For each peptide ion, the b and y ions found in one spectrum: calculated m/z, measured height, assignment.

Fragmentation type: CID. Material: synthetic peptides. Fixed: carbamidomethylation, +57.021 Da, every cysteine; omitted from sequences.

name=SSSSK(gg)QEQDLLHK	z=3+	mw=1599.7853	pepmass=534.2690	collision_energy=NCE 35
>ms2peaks
175.0713 8 b2
284.1717 3 y2
313.1870 2 y5++
377.2163 4 y6++
397.2558 4 y3
424.6909 2 b7++
441.7376 4 y7++
488.7202 3 b8++
505.7669 12 y8++
510.3398 14 y4
546.2336 1 b9++
591.2733 2 b5
602.7756 1 b10++
625.3668 11 y5
626.8359 10 y9++
659.3177 1 b11++
670.3519 26 y10++
713.8679 100 y11++
719.3318 11 b6
727.8472 4 b12++
753.4254 8 y6
757.3839 14 y12++
848.3745 2 b7
882.4680 3 y7
1010.5266 2 y8

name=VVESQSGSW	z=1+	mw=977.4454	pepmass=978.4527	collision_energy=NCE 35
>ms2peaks
292.1292 3 y2
328.1867 5 b3
349.1506 3 y3
415.2187 8 b4
436.1827 10 y4
543.2773 38 b5
564.2413 20 y5
630.3093 38 b6
651.2733 73 y6
687.3308 34 b7
774.3629 100 b8
780.3159 46 y7

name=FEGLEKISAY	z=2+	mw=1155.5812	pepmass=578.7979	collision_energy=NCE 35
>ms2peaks
182.0812 20 y1
253.1183 11 y2
277.1183 43 b2
334.1397 13 b3
340.1503 6 y3
447.2238 14 b4
453.2344 5 y4
488.2609 9 b9++
505.2637 3 y9++
704.3614 5 b6
710.3719 48 y6
817.4454 19 b7
823.4560 5 y7
880.4775 100 y8
904.4775 20 b8
975.5146 47 b9
1009.5201 3 y9

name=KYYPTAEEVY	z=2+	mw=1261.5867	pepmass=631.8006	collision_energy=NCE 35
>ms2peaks
182.0812 8 y1
281.1496 5 y2
292.1656 19 b2
327.1683 2 b5++
410.1922 5 y3
427.2082 5 b7++
455.2289 44 b3
491.7295 22 b8++
539.2347 7 y4
541.2637 100 b9++
552.2817 4 b4
610.2719 10 y5
653.3293 5 b5
711.3196 2 y6
724.3665 9 b6
808.3723 35 y7
853.4091 12 b7
971.4357 3 y8
982.4517 26 b8
1081.5200 59 b9

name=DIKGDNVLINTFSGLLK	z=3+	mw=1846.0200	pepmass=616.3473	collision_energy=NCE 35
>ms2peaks
229.1183 2 b2
260.1969 5 y2
357.2133 9 b3
371.6901 11 b7++
373.2809 2 y3
383.2289 2 y7++
414.2347 8 b4
428.2322 76 b8++
430.3024 14 y4
440.2504 12 y8++
484.7742 100 b9++
496.7924 35 y9++
517.3344 27 y5
529.2617 1 b5
541.7957 9 b10++
553.3344 10 y10++
592.3195 71 b11++
643.3046 11 b6
659.8901 2 y12++
664.4028 42 y6
665.8537 26 b12++
709.3698 16 b13++
737.8804 5 b14++
742.3730 72 b7
745.9143 1 y14++
765.4505 23 y7
794.4225 11 b15++
809.9618 3 y15++
850.9645 28 b16++
855.4570 79 b8
879.4935 69 y8
968.5411 15 b9
992.5775 29 y9
1082.5841 4 b10
1105.6616 4 y10

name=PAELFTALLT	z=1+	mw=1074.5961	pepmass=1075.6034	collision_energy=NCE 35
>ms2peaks
411.2238 7 b4
558.2922 6 b5
659.3399 13 b6
730.3770 21 b7
778.4709 1 y7
843.4611 91 b8
956.5452 100 b9

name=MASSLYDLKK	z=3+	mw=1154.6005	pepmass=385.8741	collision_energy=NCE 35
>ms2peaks
147.1128 3 y1
194.6496 4 y3++
203.0849 9 b2
252.1630 3 y4++
333.6947 5 y5++
377.1489 6 b4
390.2367 1 y6++
433.7527 5 y7++
477.2687 63 y8++
490.2330 4 b5
503.3188 23 y4
505.2548 3 b9++
512.7873 100 y9++
653.2963 2 b6
666.3821 4 y5
779.4662 1 y6

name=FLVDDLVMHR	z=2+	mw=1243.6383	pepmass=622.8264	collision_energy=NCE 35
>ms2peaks
261.1598 46 b2
312.1779 20 y2
328.1891 8 y5++
360.2282 8 b3
385.7025 14 y6++
443.2184 84 y3
475.2551 16 b4
492.7502 84 y8++
542.2867 48 y4
549.2922 34 y9++
590.2820 18 b5
655.3708 42 y5
703.3661 16 b6
770.3978 46 y6
802.4345 12 b7
885.4247 92 y7
933.4750 4 b8
984.4931 100 y8
1070.5339 20 b9

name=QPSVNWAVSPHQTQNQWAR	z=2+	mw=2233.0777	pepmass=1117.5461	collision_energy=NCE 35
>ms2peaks
432.2354 4 y3
560.2939 2 y4
674.3369 9 y5
802.3954 9 y6
854.9188 11 y14++
882.4468 7 b8
903.4431 22 y7
911.9402 7 y15++
961.4744 4 y16++
969.4789 2 b9
1004.9905 38 y17++
1031.5017 16 y8
1053.5168 18 y18++
1168.5607 7 y9
1265.6134 78 y10
1331.6492 2 b12
1352.6454 100 y11
1451.7139 20 y12
1522.7510 16 y13
1708.8303 4 y14